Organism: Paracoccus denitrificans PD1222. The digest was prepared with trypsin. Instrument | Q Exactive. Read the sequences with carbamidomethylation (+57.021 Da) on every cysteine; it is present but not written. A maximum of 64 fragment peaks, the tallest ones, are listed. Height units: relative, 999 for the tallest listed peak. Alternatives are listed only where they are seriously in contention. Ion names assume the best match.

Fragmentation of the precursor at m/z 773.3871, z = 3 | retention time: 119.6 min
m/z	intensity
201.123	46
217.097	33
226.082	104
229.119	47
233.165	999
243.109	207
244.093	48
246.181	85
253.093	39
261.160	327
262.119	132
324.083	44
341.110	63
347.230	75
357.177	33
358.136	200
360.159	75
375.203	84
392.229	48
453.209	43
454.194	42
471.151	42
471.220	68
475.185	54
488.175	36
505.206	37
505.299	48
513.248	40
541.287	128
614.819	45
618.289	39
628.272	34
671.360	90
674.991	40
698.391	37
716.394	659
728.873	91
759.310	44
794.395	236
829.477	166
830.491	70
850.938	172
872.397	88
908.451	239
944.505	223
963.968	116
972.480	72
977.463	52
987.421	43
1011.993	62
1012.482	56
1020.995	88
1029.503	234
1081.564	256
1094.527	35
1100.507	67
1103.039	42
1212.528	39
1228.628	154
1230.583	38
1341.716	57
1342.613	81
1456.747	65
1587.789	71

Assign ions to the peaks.
| m/z | ion |
|---|---|
| 246.181 | y2 |
| 347.230 | y3 |
| 505.299 | y5 |
| 716.394 | y7 |
| 829.477 | y8 |
| 944.505 | y9 |
| 1081.564 | y10 |
| 541.287 | y10++ |
| 1228.628 | y11 |
| 614.819 | y11++ |
| 1341.716 | y12 |
| 671.360 | y12++ |
| 1456.747 | y13 |
| 728.873 | y13++ |
| 1587.789 | y14 |
| 794.395 | y14++ |
| 850.938 | y15++ |
| 908.451 | y16++ |
| 972.480 | y17++ |
| 1029.503 | y18++ |
| 1103.039 | y19++ |
| 261.160 | b2 |
| 375.203 | b3 |
| 618.289 | b5 |
| 963.968 | y17-NH3++ |
| 1020.995 | y18-NH3++ |
| 1094.527 | y19-NH3++ |
| 977.463 | b17-H2O++ |
| 233.165 | a2 |
| 201.123 | internal TV |
| 229.119 | internal DI |
| 243.109 | internal NQ |
| 244.093 | internal QD |
| 253.093 | internal HD |
| 262.119 | internal FN |
| 357.177 | internal QDI |
| 358.136 | internal NQD |
| 360.159 | internal DIM |
| 471.220 | internal NQDI |
| 475.185 | internal DIMD |
| 505.206 | internal FNQD |
| 513.248 | internal DLFH |

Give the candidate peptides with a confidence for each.
LFNQDIMDLFHDIPNGTTVK [0.99]

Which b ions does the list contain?
b2, b3 and b5.